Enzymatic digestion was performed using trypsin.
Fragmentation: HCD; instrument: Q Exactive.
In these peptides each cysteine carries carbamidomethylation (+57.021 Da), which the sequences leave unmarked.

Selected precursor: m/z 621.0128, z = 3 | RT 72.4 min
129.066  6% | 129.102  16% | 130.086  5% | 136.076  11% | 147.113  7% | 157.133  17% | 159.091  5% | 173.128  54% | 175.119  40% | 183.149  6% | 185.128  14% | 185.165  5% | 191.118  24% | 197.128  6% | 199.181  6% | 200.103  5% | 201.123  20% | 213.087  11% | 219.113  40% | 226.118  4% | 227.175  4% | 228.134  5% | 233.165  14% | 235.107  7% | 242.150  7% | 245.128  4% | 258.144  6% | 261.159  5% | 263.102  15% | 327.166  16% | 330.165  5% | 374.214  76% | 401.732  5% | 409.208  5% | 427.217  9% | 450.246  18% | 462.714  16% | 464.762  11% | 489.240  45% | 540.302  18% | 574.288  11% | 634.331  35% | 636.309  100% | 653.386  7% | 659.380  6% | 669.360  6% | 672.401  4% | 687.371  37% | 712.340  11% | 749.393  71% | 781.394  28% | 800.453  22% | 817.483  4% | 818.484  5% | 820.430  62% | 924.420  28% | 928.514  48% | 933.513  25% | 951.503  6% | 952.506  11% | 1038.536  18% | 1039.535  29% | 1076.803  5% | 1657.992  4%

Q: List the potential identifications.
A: FPLSELLQIAIFDAQR
Estimated confidence: very high

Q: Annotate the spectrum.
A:
m/z 636.309: y5
m/z 374.214: y3
m/z 749.393: y6
m/z 820.430: y7
m/z 928.514: b8
m/z 489.240: y4
m/z 175.119: y1
m/z 687.371: b6
m/z 933.513: y8
m/z 800.453: b7
m/z 540.302: int(PLSEL)
m/z 157.133: int(IA-CO)
m/z 263.102: int(FD)
m/z 233.165: int(IF-CO)
m/z 185.128: int(IA)
m/z 574.288: b5
m/z 427.217: int(PLSE)
m/z 235.107: int(FD-CO)
m/z 653.386: int(PLSELL)
m/z 242.150: int(LQ)
m/z 199.181: int(LL-CO)
m/z 669.360: b6-H2O
m/z 261.159: int(IF)
m/z 330.165: int(LSE)
m/z 200.103: int(AQ)
m/z 227.175: int(LL)
m/z 245.128: b2
Probable second peptide in the scan: SLSGIFPQSFR (2+, m/z 619.83): b2 201.123, y5 634.331, y6 781.394, y8 951.503, y9 1038.536